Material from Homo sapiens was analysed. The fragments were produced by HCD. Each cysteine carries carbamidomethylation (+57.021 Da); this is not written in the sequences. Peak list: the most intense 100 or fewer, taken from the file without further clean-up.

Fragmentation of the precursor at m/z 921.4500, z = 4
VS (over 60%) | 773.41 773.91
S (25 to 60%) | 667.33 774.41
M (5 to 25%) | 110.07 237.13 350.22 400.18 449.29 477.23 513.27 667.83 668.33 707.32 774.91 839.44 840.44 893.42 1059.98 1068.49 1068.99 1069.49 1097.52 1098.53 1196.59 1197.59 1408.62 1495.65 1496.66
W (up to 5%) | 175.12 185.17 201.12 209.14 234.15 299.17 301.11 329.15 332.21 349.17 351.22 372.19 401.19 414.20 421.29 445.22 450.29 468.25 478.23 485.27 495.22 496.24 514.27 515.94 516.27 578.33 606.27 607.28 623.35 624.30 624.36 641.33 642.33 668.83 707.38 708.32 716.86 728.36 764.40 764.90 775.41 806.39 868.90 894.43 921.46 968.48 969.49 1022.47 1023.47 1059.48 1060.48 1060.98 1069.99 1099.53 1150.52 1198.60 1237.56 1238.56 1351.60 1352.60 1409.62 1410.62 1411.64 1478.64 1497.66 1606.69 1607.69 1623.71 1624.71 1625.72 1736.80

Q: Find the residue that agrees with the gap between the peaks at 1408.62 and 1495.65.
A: The difference is 87.03, which corresponds to serine (S), residue mass 87.03.

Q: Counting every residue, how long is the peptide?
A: 32 amino acid residues.

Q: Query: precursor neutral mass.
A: First m/z − 1.00728, then × 4: 3681.771 Da.

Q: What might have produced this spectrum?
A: NFYPREAKVQWKVDNALQSGNSQESVTEQDSK
Estimated confidence: high, 99%

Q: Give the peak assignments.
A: y(2) 234.15; int(NAL) 299.17; int(DNA) 301.11; int(VDN) 329.15; y(3) 349.17; int(VDNA) 400.18; int(VDNA) isotope 401.19; int(DNAL) 414.20; y(4) 477.23; y(4) isotope 478.23; y(5) 606.27; y(5) isotope 607.28; y(6) 707.32; y(6) isotope 708.32; y(7) 806.39; y(16)^2+ 868.90; y(8) 893.42; y(8) isotope 894.43; y(9) 1022.47; y(9) isotope 1023.47; y(20)-H2O^2+ 1059.48; y(20)-NH3^2+ 1059.98; y(20)-NH3^2+ isotope 1060.48; y(20)-NH3^2+ 2nd isotope 1060.98; y(20)^2+ 1068.49; y(20)^2+ isotope 1068.99; y(20)^2+ 2nd isotope 1069.49; y(20)^2+ 3rd isotope 1069.99; y(10) 1150.52; y(11) 1237.56; y(11) isotope 1238.56; y(12) 1351.60; y(12) isotope 1352.60; y(13) 1408.62; y(13) isotope 1409.62; y(13) 2nd isotope 1410.62; y(13) 3rd isotope 1411.64; y(14)-NH3 1478.64; y(14) 1495.65; y(14) isotope 1496.66; y(14) 2nd isotope 1497.66; y(15)-NH3 1606.69; y(15)-NH3 isotope 1607.69; y(15) 1623.71; y(15) isotope 1624.71; y(15) 2nd isotope 1625.72; y(16) 1736.80

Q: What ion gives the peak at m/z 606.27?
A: Ion: y(5). m/z: 606.27. Corresponds to the last 5 residues (EQDSK), charge 1+.

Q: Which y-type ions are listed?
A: y2, y3, y4, y5, y6, y7, y8, y9, y10, y11, y12, y13, y14, y15, y16 and y20.

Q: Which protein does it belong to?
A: Immunoglobulin kappa constant (IGKC, P01834), residues 31 to 62 (not unique: other genes encoding it, 1).

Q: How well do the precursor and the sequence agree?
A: The computed m/z is 921.4488; the error is therefore +1.3 ppm.